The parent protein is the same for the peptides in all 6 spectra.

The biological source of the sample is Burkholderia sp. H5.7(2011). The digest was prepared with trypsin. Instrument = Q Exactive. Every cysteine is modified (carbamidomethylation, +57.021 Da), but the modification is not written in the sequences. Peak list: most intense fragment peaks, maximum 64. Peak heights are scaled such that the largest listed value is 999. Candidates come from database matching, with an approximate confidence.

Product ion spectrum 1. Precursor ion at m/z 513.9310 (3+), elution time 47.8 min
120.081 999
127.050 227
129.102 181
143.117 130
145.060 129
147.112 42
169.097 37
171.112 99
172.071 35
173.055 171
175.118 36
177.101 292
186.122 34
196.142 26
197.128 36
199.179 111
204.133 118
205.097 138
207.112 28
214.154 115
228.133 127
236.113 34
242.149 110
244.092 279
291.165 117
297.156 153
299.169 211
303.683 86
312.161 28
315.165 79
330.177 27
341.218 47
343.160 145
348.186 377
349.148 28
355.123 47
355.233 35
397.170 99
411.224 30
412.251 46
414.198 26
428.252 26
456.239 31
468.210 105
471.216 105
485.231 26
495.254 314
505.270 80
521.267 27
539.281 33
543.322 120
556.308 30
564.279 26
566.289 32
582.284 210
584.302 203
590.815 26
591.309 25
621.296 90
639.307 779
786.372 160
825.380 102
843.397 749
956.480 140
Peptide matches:
  GDAVQLIGFGSFGSGK, 99%
Identified fragments:
y1: 147.11
y2: 204.13
y3: 291.17
y4: 348.19
y5: 495.25
y6: 582.28
y7: 639.31
y8: 786.37
y9: 843.40
y10: 956.48
b2: 173.06
b3: 244.09
b4: 343.16
b5: 471.22
b6: 584.30
y1-18: 129.10
y2-18: 186.12
y4-18: 330.18
y6-18: 564.28
y7-18: 621.30
y9-18: 825.38
b6-18: 566.29
a2: 145.06
a4: 315.17
a6: 556.31
internal-AV-28: 143.12
internal-AV: 171.11
internal-GF-28: 177.10
internal-GF: 205.10
internal-QL-28: 214.15
internal-VQ: 228.13
internal-QL: 242.15
internal-AVQ: 299.17
internal-VQL: 341.22
internal-GFGS: 349.15
internal-QLI: 355.23
internal-AVQL: 412.25
internal-DAVQ: 414.20
imm F: 120.08

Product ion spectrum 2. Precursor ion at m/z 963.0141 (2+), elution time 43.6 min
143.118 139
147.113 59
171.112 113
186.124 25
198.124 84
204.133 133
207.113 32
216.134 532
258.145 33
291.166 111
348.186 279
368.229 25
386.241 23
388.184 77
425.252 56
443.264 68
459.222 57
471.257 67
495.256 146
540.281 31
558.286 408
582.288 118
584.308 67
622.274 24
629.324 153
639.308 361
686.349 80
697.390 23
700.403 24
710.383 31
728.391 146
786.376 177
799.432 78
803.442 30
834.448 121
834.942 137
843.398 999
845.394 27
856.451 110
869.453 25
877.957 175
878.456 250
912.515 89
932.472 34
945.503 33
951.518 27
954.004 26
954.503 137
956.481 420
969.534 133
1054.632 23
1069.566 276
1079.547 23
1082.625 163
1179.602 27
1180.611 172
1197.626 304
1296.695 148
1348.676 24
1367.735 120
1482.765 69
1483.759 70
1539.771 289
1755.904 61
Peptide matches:
  AVSKGDAVQLIGFGSFGSGK, 99%
Identified fragments:
y1: 147.11
y2: 204.13
y3: 291.17
y4: 348.19
y5: 495.26
y6: 582.29
y7: 639.31
y8: 786.38
y9: 843.40
y10: 956.48
y11: 1069.57
y12: 1197.63
y13: 1296.70
y14: 1367.74
y15: 1482.77
y16: 1539.77
y17^2: 834.45
y18^2: 877.96
b2: 171.11
b3: 258.15
b4: 386.24
b5: 443.26
b6: 558.29
b7: 629.32
b8: 728.39
b9: 856.45
b10: 969.53
b11: 1082.63
y2-18: 186.12
y7-17: 622.27
y12-18: 1179.60
y12-17: 1180.61
y18-17^2: 869.45
b4-18: 368.23
b5-18: 425.25
b6-18: 540.28
b8-18: 710.38
b10-18: 951.52
a2: 143.12
a8: 700.40
prec-18^2: 954.00
prec-17^2: 954.50
internal-SK-18: 198.12
internal-SK: 216.13
internal-SKGD: 388.18
y17^2+i: 834.94
y18^2+i: 878.46
y15+i: 1483.76

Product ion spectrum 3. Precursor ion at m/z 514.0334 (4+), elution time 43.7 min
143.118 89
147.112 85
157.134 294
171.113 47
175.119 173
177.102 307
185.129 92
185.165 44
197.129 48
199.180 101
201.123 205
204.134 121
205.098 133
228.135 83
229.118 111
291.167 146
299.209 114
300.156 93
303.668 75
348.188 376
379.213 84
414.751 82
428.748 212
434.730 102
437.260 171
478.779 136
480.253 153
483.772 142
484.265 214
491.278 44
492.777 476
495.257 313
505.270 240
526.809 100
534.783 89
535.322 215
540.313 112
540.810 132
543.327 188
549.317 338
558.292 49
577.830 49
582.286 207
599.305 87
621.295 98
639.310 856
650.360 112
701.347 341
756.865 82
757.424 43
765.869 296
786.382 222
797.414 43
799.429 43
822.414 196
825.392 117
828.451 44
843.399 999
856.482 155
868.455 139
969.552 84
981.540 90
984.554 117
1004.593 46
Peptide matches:
  KAVSKGDAVQLIGFGSFGSGK, 99%
Identified fragments:
y1: 147.11
y2: 204.13
y3: 291.17
y4: 348.19
y5: 495.26
y6: 582.29
y7: 639.31
y8: 786.38
y9: 843.40
b3: 299.21
b8: 757.42
b8^2: 379.21
b9: 856.48
b9^2: 428.75
b10: 984.55
b10^2: 492.78
b11^2: 549.32
b15^3: 491.28
y7-18: 621.30
y9-18: 825.39
b10-18^2: 483.77
b10-17^2: 484.27
b11-18^2: 540.31
b11-17^2: 540.81
internal-AV-28: 143.12
internal-AV: 171.11
internal-GF-28: 177.10
internal-GF: 205.10
internal-VQ: 228.14

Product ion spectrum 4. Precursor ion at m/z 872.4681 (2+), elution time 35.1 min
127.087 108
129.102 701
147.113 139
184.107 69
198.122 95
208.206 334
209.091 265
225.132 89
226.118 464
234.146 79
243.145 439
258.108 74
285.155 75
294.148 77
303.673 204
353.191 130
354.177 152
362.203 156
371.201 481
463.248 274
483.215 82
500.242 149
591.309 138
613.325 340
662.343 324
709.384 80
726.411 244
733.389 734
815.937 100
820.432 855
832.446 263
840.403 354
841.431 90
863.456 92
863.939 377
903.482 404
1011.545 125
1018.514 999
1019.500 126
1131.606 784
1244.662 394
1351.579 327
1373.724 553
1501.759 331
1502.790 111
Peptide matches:
  NKQELIDAVAAQTGASK, 99%
Identified fragments:
y1: 147.11
y2: 234.15
y4: 362.20
y5: 463.25
y6: 591.31
y7: 662.34
y8: 733.39
y9: 832.45
y10: 903.48
y11: 1018.51
y12: 1131.61
y13: 1244.66
y14: 1373.72
y15: 1501.76
b2: 243.15
b3: 371.20
b4: 500.24
b5: 613.33
b6: 726.41
b7: 841.43
b9: 1011.55
y1-18: 129.10
b2-18: 225.13
b2-17: 226.12
b3-18: 353.19
b3-17: 354.18
b4-17: 483.22
b6-17: 709.38
prec-18^2: 863.46
prec-17^2: 863.94
internal-QE: 258.11

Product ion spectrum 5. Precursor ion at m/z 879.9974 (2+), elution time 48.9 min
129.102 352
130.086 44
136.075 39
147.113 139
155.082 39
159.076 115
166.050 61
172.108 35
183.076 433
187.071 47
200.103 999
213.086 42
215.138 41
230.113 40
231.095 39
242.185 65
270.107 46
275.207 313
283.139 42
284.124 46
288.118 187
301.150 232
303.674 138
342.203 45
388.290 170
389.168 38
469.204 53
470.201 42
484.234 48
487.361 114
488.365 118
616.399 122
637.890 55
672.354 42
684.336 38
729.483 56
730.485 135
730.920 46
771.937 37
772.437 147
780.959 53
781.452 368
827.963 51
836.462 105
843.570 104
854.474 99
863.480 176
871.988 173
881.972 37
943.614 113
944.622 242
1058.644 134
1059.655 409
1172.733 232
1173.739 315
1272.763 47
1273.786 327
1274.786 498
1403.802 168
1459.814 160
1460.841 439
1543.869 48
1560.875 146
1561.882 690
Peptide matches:
  AQTGETLDTLLEVIKK, 99%
Identified fragments:
y1: 147.11
y2: 275.21
y3: 388.29
y4: 487.36
y5: 616.40
y6: 729.48
y8: 943.61
y9: 1058.64
y11: 1272.76
b2: 200.10
b3: 301.15
y1-18: 129.10
y1-17: 130.09
y14-17^2: 771.94
b2-17: 183.08
b3-18: 283.14
b3-17: 284.12
b5-18: 469.20
a2: 172.11
internal-TGE-18: 270.11
internal-TGE: 288.12
internal-LEV: 342.20
internal-TGET: 389.17

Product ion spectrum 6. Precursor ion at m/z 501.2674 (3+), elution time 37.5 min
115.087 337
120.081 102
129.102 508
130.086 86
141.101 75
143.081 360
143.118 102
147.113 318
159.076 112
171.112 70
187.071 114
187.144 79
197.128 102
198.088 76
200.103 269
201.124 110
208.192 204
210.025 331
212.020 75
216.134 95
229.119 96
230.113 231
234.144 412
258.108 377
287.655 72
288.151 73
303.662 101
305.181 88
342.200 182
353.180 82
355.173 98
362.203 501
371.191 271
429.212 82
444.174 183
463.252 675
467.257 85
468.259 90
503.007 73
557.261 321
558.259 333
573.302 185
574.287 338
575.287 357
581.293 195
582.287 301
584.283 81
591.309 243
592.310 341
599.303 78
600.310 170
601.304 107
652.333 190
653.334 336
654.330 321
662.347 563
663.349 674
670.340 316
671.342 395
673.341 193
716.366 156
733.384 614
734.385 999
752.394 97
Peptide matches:
  QELIDAVAAQTGASK, 99%
Identified fragments:
y1: 147.11
y2: 234.14
y3: 305.18
y4: 362.20
y5: 463.25
y6: 591.31
y7: 662.35
y8: 733.38
b2: 258.11
b3: 371.19
b5: 599.30
b6: 670.34
y1-18: 129.10
y1-17: 130.09
y2-18: 216.13
y6-18: 573.30
y6-17: 574.29
b3-18: 353.18
b5-18: 581.29
b6-18: 652.33
a2: 230.11
internal-AA-28: 115.09
internal-AA: 143.08
internal-AV-28: 143.12
internal-TG: 159.08
internal-AV: 171.11
internal-DA: 187.07
internal-AQ: 200.10
internal-ID-28: 201.12
internal-ID: 229.12
internal-LID: 342.20

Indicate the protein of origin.
Bacterial DNA-binding family protein (hupB, A0A081V8L5, Burkholderia cepacia).

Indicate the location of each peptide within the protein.
NKQELIDAVAAQTGASK (2-18), QELIDAVAAQTGASK (4-18), AQTGETLDTLLEVIKK (19-34), KAVSKGDAVQLIGFGSFGSGK (34-54), AVSKGDAVQLIGFGSFGSGK (35-54), GDAVQLIGFGSFGSGK (39-54).

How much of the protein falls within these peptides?
Sequence coverage is 58% (53 of 92 residues).